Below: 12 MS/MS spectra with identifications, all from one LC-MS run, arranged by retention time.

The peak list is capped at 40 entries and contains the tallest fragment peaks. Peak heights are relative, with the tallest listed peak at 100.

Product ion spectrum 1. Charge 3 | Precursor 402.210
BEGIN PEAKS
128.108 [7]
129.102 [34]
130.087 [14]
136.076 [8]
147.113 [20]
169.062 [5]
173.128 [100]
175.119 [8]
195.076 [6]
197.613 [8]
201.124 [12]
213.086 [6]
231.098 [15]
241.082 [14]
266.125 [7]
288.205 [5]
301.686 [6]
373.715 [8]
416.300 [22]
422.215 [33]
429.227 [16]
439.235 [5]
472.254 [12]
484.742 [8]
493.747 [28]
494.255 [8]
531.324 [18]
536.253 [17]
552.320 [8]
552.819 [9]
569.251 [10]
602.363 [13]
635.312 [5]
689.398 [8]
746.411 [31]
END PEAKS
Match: SIEEGSADLRK, 99%
Chemical formula: C49H85N15O20 | Explained intensity: 62% | Bonds covered: 7 of 10 | Taxon: Mus musculus
Fragment assignments:
y1-H2O	129.102
y1-NH3	130.087
y1	147.113
a2	173.128
b2	201.124
y5^2	301.686
y7^2	373.715
y3	416.300
y8-H2O^2	429.227
y9-H2O^2	493.747
y4	531.324
y5	602.363
y6	689.398
y7	746.411

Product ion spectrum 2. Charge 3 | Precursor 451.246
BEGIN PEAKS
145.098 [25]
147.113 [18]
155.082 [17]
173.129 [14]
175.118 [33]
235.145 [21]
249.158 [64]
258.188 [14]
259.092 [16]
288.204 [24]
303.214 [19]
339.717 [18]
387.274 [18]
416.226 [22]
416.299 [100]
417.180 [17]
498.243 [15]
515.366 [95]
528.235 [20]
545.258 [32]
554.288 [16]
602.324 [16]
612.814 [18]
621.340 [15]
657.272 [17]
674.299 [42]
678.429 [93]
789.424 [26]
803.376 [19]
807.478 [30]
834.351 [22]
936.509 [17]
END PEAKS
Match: KASEEEYVIRK, 99%
Chemical formula: C59H98N16O20 | Explained intensity: 57% | Bonds covered: 7 of 10 | Taxon: Mus musculus
Fragment assignments:
y1	147.113
y4^2	258.188
int(EE)	259.092
y2	303.214
y5^2	339.717
y3	416.299
y4	515.366
b5-NH3	528.235
b5	545.258
b6-NH3	657.272
b6	674.299
y5	678.429
y6	807.478
y7	936.509

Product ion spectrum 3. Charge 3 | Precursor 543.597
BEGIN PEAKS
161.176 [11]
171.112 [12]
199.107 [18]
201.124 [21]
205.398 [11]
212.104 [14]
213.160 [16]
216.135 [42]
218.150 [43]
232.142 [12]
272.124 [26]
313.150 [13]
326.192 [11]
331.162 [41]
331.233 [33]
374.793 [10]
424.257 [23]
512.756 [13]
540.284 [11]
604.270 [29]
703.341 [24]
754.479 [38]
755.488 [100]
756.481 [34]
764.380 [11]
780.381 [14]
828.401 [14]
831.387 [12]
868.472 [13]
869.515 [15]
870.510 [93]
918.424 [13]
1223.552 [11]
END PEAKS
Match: FHAQNLSQVEQDGR, 90%
Chemical formula: C68H105N23O24 | Explained intensity: 13% | Bonds covered: 5 of 13 | Taxon: Mus musculus
Fragment assignments:
y2	232.142
y5	604.270
y6	703.341
b7-H2O	780.381
y7	831.387
y8	918.424

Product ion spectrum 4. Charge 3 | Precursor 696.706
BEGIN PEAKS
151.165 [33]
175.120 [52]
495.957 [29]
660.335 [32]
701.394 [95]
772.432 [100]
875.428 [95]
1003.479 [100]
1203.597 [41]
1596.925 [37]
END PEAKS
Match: RTLTGTAALTVQSQEENLR, 90%
Chemical formula: C86H150N28O32 | Explained intensity: 84% | Bonds covered: 7 of 18 | Taxon: Mus musculus
Fragment assignments:
y1	175.120
y5	660.335
b7	701.394
b8	772.432
y7	875.428
y8	1003.479
y10	1203.597

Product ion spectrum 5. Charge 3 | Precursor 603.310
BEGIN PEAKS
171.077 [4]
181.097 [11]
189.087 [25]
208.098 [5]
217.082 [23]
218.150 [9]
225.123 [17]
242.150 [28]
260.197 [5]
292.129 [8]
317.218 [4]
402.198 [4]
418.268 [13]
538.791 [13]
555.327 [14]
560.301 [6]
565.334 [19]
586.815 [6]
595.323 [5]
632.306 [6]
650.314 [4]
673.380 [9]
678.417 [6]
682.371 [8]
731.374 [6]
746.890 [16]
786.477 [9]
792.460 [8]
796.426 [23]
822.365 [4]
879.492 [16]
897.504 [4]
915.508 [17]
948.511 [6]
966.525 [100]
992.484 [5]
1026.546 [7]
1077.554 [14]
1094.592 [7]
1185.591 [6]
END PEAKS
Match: SEVEQQRDLTSQFLK, 90%
Chemical formula: C77H126N22O28 | Explained intensity: 20% | Bonds covered: 4 of 14 | Taxon: Mus musculus
Fragment assignments:
a2	189.087
b2	217.082
y2	260.197
y11^2	682.371
y12^2	746.890
y13^2	796.426

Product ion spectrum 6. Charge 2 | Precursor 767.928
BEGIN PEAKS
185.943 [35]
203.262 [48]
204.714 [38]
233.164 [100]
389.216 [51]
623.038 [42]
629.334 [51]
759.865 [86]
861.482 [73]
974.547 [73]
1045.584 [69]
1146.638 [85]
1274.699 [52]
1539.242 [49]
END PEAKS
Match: LFQTALQEEIKSK, 90%
Chemical formula: C69H115N17O22 | Explained intensity: 65% | Bonds covered: 5 of 12 | Taxon: Mus musculus
Fragment assignments:
a2	233.164
b3	389.216
y11-NH3^2	629.334
y7	861.482
y8	974.547
y9	1045.584
y10	1146.638
y11	1274.699

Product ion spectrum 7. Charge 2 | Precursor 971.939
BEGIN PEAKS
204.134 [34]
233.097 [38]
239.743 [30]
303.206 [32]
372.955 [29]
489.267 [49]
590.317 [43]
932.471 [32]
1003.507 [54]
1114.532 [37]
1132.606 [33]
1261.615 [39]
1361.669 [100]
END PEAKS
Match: MTDSFTEQADQVTADVGK, 90%
Chemical formula: C80H127N21O33S | Explained intensity: 76% | Bonds covered: 8 of 17 | Taxon: Mus musculus
Fragment assignments:
y2	204.134
b2	233.097
y3	303.206
y5	489.267
y6	590.317
y9	932.471
y10	1003.507
y11-NH3	1114.532
y13	1361.669

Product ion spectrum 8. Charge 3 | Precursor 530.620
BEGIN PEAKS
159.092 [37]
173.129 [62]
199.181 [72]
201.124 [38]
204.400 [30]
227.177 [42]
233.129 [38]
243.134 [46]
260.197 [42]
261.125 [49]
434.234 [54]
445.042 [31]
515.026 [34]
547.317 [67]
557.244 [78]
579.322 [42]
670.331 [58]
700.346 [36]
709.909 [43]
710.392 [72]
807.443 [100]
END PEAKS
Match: THGNFILPYISTAR, 90%
Chemical formula: C73H112N20O20 | Explained intensity: 68% | Bonds covered: 6 of 13 | Taxon: Mus musculus
Fragment assignments:
int(IS-CO)	173.129
int(IL-CO)	199.181
int(IS)	201.124
int(IL)	227.177
int(PY-CO)	233.129
int(PY)	261.125
y4	434.234
y5	547.317
b5	557.244
b6	670.331
y6	710.392
y7	807.443

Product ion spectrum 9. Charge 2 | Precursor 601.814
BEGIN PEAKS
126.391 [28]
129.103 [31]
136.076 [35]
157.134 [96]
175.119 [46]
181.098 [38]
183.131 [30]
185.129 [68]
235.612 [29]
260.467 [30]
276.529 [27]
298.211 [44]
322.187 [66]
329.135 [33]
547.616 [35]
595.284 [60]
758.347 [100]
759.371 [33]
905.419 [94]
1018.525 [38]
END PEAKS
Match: ALLFYGTDFR, 99%
Chemical formula: C58H83N13O15 | Explained intensity: 63% | Bonds covered: 6 of 9 | Taxon: Mus musculus
Fragment assignments:
imm Y	136.076
a2	157.134
y1	175.119
b2	185.129
b3	298.211
y2	322.187
y5	595.284
y6	758.347
y7	905.419

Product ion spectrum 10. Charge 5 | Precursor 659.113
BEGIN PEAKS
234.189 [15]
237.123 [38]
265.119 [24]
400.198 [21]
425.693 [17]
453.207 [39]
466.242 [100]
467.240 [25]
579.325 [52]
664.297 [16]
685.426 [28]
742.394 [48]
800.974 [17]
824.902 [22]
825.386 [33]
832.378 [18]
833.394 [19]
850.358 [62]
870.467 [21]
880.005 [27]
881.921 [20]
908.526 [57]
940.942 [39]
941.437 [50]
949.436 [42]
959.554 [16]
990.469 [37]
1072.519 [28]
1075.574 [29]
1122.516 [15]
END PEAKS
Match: SLHDPDGQVVTYVSEAHEHDGYLYLGSFR, 90%
Chemical formula: C147H211N39O48 | Explained intensity: 61% | Bonds covered: 10 of 28 | Taxon: Mus musculus
Fragment assignments:
int(TY-CO)	237.123
int(TY)	265.119
b8^2	425.693
b4	453.207
y4	466.242
y5	579.325
y6	742.394
b8	850.358
y16^2	940.942
y16^2+i	941.437
b9	949.436
y17^2	990.469
y9	1075.574
y19^2	1122.516

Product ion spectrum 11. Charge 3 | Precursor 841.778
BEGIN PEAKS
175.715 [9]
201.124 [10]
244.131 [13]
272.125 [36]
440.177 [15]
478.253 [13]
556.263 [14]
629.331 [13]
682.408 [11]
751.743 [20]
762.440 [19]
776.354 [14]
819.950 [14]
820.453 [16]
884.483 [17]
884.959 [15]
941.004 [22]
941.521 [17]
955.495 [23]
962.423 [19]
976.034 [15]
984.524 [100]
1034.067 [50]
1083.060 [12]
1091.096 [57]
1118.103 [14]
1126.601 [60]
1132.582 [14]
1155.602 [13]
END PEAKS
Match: DGVANVSIEDRVISLSGEHSIIGR, 90%
Chemical formula: C106H179N33O38 | Explained intensity: 80% | Bonds covered: 11 of 23 | Taxon: Mus musculus
Fragment assignments:
int(SI)	201.124
a3	244.131
b3	272.125
b5-NH3	440.177
y9^2	478.253
b6	556.263
y6	682.408
y14^2	762.440
y15^2	819.950
y15^2+i	820.453
y16^2	884.483
y17^2	941.004
y9	955.495
y18-NH3^2	976.034
y18^2	984.524
y19^2	1034.067
y20^2	1091.096
y21-NH3^2	1118.103
y21^2	1126.601
y11	1155.602

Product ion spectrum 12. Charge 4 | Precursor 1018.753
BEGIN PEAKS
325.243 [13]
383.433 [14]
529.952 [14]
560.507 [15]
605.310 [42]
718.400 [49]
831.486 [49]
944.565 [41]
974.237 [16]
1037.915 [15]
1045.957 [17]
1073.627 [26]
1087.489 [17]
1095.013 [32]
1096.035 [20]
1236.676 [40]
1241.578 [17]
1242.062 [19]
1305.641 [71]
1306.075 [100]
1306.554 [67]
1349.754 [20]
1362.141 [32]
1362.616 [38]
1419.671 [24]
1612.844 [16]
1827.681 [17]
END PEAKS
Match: YEQFIFADHTNMIHVENVYEEILYEILLDETLK, 90%
Chemical formula: C188H279N41O58S | Explained intensity: 39% | Bonds covered: 8 of 32 | Taxon: Mus musculus
Fragment assignments:
y5	605.310
y6	718.400
y7	831.486
y8	944.565
y9	1073.627
b18^2	1095.013
y10	1236.676
y11	1349.754
b22^2	1362.141

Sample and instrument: The material is from Mus musculus. Proteolytic enzyme: trypsin. Spectra were recorded on Orbitrap Exploris 480 using HCD fragmentation.